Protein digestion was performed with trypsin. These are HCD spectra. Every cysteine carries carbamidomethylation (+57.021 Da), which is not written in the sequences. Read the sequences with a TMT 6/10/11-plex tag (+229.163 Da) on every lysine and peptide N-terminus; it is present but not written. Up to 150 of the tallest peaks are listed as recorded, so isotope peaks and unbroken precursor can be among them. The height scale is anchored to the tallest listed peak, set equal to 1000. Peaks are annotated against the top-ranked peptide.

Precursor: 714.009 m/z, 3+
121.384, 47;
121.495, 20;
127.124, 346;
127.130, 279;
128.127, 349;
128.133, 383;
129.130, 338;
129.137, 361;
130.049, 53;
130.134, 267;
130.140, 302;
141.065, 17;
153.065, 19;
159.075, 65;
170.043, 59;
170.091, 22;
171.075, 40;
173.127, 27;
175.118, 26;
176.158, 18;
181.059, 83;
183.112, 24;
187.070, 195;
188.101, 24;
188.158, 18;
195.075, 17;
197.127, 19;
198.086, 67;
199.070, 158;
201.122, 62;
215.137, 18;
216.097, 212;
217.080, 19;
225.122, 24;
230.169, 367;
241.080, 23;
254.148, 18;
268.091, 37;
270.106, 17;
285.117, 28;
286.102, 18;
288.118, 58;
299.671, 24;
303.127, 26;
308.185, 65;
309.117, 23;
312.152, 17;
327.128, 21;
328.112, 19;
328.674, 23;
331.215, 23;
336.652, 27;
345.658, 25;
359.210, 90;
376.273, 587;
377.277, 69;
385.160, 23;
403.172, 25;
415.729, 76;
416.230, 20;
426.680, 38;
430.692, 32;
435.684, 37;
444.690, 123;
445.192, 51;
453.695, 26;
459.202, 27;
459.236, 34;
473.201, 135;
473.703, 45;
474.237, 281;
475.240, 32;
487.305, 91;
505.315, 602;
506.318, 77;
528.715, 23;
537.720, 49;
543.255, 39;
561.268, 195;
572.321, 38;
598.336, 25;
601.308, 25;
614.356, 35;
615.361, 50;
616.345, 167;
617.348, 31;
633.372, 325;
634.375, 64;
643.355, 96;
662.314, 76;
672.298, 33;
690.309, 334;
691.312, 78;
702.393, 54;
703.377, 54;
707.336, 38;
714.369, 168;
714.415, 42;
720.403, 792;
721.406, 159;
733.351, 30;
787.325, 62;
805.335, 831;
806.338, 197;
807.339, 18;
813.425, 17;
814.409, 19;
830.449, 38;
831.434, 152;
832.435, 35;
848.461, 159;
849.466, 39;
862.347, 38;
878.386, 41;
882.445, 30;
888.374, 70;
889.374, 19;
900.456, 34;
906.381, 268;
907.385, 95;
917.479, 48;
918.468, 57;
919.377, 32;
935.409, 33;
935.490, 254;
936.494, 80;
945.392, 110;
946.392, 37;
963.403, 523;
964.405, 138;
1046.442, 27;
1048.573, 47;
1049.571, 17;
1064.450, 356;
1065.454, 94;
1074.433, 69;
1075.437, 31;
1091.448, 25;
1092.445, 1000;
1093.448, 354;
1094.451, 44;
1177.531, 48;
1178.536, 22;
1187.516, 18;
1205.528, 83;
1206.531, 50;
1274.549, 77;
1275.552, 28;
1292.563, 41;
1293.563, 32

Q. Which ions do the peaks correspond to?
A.
b8 1092.445
b5 805.335
y4 720.403
y2 505.315
y1 376.273
b7 963.403
reporter ion 128.133
cleaved tag 230.169
reporter ion 129.137
a8 1064.450
b8 13C 1093.448
reporter ion 128.127
reporter ion 127.124
reporter ion 129.130
b4 690.309
y3 633.372
reporter ion 130.140
b2 474.237
reporter ion 127.130
b6 906.381
reporter ion 130.134
y6 935.490
internal SQ 216.097
b5 13C 806.338
internal GE 187.070
b3 561.268
y3-NH3 616.345
y4 13C 721.406
y5 848.461
internal SE-H2O 199.070
y5-NH3 831.434
b7 13C 964.405
b7-H2O 945.392
b6 13C 907.385
a8 13C 1065.454
y2-H2O 487.305
b1 359.210
b9 1205.528
y6 13C 936.494
b4 13C 691.312
b10-H2O 1274.549
y2 13C 506.318
a4 662.314
y5-H2O++ 415.729
b6-H2O 888.374
y1 13C 377.277
b8-H2O 1074.433
internal SQ-H2O 198.086
internal TG 159.075
y3-H2O++ 308.185
y3 13C 634.375
b5-H2O 787.325
internal LS 201.122
internal TGE 288.118
y6-NH3 918.468
y4-NH3 703.377
y4-H2O 702.393
y3-H2O 615.361
b9 13C 1206.531
y6-H2O 917.479
a9 1177.531
y7 1048.573
b8 13C2 1094.451
a6 878.386
b10 1292.563
y5 13C 849.466
b3-H2O 543.255
y5-H2O 830.449
b7-H2O 13C 946.392
y5-NH3 13C 832.435
a7 935.409
b4-H2O 672.298
b2 13C 475.240
b10 13C 1293.563
y3-NH3 13C 617.348
b8-H2O 13C 1075.437
b10-H2O 13C 1275.552
internal SQS-H2O 285.117
internal LS-CO 173.127
internal SQS 303.127
internal SQ-CO 188.101
internal LS-H2O 183.112
a1 331.215
a9 13C 1178.536
y5-H2O++ 13C 416.230
b6-H2O 13C 889.374
internal SE 217.080
b9-H2O 1187.516
b5 13C2 807.339
internal TGE-H2O 270.106
y7 13C 1049.571
internal TG-H2O 141.065

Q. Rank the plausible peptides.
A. EDSEDTGELSQSQEK
Reliability: 99%
Alternative assignments: -

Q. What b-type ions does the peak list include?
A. b1, b2, b3, b4, b5, b6, b7, b8, b9 and b10.

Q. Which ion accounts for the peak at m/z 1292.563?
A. Assignment for m/z 1292.563: b10, i.e. the first 10 residues (EDSEDTGELS), charge 1+.

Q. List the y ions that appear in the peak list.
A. y1, y2, y3, y4, y5, y6 and y7.